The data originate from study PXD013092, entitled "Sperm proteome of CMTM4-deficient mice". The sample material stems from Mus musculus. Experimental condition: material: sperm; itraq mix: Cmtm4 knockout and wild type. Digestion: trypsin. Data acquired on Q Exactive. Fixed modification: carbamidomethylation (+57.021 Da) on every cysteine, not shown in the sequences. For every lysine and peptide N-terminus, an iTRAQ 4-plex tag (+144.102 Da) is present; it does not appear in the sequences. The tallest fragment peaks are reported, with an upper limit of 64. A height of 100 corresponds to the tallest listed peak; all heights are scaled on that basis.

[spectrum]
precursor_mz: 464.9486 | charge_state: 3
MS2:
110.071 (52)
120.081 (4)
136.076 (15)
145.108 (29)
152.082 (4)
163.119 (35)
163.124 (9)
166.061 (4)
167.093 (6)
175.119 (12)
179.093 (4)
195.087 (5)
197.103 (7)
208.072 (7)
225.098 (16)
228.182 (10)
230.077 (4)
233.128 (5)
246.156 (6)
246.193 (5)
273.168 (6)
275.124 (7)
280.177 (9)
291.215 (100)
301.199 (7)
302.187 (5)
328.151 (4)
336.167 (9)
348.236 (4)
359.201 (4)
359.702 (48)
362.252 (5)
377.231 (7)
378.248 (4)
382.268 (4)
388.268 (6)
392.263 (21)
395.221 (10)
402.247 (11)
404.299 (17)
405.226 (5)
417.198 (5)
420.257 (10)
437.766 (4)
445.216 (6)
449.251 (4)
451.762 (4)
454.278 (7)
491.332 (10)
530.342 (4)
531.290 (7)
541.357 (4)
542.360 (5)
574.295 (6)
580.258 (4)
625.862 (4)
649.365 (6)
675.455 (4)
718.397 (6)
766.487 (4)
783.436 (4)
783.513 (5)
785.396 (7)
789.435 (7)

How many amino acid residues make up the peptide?
The peptide is 9 residues long.

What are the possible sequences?
GKEDALVTK (strong, 90%)

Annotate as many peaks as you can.
145.108 [cleaved tag], 291.215 [y_1], 302.187 [b_3 2+], 359.702 [b_4 2+], 392.263 [y_2], 395.221 [b_5 2+], 451.762 [b_6 2+], 491.332 [y_3], 675.455 [y_5], 718.397 [b_4], 789.435 [b_5]

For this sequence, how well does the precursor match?
Referenced to the computed m/z of 464.9523, the error is -7.9 ppm.

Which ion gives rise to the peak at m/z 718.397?
m/z 718.397 represents b_4, namely the first 4 residues (GKED), charge 1+.

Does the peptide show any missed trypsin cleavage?
Number missed: 1, directly after K2.